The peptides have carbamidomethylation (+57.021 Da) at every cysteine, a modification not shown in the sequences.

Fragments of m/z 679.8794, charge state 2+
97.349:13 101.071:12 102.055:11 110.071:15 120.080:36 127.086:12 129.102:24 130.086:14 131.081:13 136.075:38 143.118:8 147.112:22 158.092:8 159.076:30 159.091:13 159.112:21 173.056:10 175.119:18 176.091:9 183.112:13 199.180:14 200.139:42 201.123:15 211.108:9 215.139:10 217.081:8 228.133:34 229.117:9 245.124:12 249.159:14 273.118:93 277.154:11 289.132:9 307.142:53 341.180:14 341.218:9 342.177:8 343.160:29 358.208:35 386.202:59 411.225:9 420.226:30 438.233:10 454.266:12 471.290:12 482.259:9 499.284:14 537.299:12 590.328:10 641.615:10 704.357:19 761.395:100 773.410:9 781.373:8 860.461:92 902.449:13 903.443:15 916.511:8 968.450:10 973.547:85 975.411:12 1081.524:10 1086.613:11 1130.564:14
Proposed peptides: {"SANILVGNGLICK": 0.99}
Modified residues: only the fixed ones; Chemical formula: C58H103N17O18S; Precursor mass error: +4.0 ppm; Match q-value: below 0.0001; Source protein: Tyrosine-protein kinase (FYN, A0A8C0S435); Taxon: Canis lupus; Precursor neutral mass: 1357.744 Da; Stretches of unproven order: S1-A2, G7-N8, G9-L10
Peak annotations: 129.102 y1-H2O, 130.086 y1-NH3, 131.081 a2, 147.112 y1, 159.076 b2, 200.139 internal NI-CO, 228.133 internal NI, 245.124 a3, 273.118 b3, 289.132 y2-H2O, 307.142 y2, 341.218 internal NIL, 342.177 internal GNGL, 358.208 a4, 386.202 b4, 420.226 y3, 471.290 a5, 482.259 b5-NH3, 499.284 b5, 590.328 y5, 761.395 y7, 860.461 y8, 973.547 y9

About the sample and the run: Sample species: Canis lupus lupus. Recorded for this sample: material: periodontal ligament stem cells. Digest: trypsin. The instrument used was Q Exactive.